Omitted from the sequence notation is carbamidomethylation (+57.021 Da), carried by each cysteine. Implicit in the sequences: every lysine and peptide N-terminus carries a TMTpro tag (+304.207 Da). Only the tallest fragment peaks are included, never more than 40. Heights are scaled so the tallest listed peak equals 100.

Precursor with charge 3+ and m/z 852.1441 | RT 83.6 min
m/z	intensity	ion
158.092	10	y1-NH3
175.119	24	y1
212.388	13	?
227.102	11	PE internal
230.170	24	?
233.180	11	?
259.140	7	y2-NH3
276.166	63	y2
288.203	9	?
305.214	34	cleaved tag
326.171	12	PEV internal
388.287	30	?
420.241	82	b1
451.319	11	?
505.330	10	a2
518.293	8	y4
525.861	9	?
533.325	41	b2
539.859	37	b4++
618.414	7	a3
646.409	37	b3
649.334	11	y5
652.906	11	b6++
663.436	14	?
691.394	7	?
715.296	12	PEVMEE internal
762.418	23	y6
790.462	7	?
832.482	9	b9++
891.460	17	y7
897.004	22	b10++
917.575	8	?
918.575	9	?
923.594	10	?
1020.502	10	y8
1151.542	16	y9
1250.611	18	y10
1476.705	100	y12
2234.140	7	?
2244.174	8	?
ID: DILKPEVMEEIMLETR
Conf.: 99%
Error: +2.4 ppm; Matched intensity: 78%; Backbone bonds with an ion: 13 of 15; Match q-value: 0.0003; Protein: Exosome complex component RRP4 (Exosc2, A6JU28); Protein positions: 270-285; Species: Rattus norvegicus; Residues the ladder does not order: P5-E6, L13-E14

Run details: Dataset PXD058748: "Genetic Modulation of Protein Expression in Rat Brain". Taxonomy: Rattus norvegicus. Sample conditions: material: whole brain. Proteins were proteolysed with trypsin. Instrument = Orbitrap Fusion; fragmentation = HCD.